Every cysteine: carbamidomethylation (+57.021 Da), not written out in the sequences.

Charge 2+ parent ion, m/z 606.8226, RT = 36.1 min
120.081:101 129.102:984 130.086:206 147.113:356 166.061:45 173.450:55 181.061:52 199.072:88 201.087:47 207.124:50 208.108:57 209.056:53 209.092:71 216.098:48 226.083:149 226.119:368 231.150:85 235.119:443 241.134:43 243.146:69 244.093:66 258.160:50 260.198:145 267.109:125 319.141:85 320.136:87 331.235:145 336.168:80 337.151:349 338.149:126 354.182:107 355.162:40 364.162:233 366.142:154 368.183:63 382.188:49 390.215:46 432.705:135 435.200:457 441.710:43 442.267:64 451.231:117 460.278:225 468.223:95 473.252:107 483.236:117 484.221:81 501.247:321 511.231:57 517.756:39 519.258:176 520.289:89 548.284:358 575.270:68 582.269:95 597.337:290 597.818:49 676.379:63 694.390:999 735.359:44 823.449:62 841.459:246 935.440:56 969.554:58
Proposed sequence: ENKFPHEAIK (prob. 99%)
Modified residues: none | Elemental formula: C55H85N15O16 | Error: +0.6 ppm | Intensity explained: 77% | Protein match: Rubredoxin (bcd, D5RDA0) | Observed mass: 1211.631 Da | Order not shown by the fragments: E1-N2
Fragment ions:
120.08 imm. F
129.10 y1-18
130.09 y1-17
147.11 y1
201.09 int. EA
207.12 int. PH-28
216.10 a2
226.08 b2-18
235.12 int. PH
243.15 int. NK
244.09 b2
260.20 y2
267.11 int. HE
320.14 int. HEA-18
331.24 y3
338.15 int. HEA
354.18 b3-18
355.16 b3-17
364.16 int. PHE
368.18 b6-18^2
382.19 int. FPH
390.22 int. NKF
432.71 b7-18^2
435.20 int. PHEA
441.71 b7^2
442.27 y4-18
451.23 int. HEAI
460.28 y4
468.22 b8-18^2
501.25 b4-18
511.23 int. FPHE
519.26 b4
548.28 int. PHEAI
597.34 y5
597.82 parent-18^2
676.38 y6-18
694.39 y6
735.36 b6-18
823.45 y7-18
841.46 y7
935.44 b8-18
969.55 y8

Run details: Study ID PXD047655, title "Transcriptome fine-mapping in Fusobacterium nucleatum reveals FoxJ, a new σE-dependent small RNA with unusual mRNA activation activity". Organism: Fusobacterium nucleatum subsp. nucleatum ATCC 23726. Sample details: strain: ATCC 23726; material: cells; genome: NZ_CP028109.1. Protease: trypsin. Spectra were recorded on Orbitrap Fusion using HCD fragmentation.